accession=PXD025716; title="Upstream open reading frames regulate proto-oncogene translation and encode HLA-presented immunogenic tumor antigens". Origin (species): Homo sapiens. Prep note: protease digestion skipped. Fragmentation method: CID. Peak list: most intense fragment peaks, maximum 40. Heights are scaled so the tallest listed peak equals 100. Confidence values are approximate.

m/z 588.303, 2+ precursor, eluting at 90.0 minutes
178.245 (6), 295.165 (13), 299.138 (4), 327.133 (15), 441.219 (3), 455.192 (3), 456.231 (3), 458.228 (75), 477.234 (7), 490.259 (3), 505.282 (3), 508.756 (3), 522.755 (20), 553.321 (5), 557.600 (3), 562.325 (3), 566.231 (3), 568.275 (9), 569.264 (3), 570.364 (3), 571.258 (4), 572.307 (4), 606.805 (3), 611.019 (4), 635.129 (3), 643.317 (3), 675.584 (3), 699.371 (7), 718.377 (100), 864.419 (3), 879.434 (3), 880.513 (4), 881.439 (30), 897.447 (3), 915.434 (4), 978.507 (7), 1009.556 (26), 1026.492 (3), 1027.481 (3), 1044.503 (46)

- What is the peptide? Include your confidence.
    FLSELQYYL, probability 99%

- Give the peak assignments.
  295.165	y2
299.138	int. YY-CO
327.133	int. YY
455.192	int. QYY
458.228	y3
477.234	b4
568.275	y4-H2O
569.264	y4-NH3
572.307	b5-H2O
699.371	y5
718.377	b6
864.419	b7-NH3
881.439	b7
1026.492	b8-H2O
1027.481	b8-NH3
1044.503	b8

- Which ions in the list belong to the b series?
  b4, b6, b7 and b8.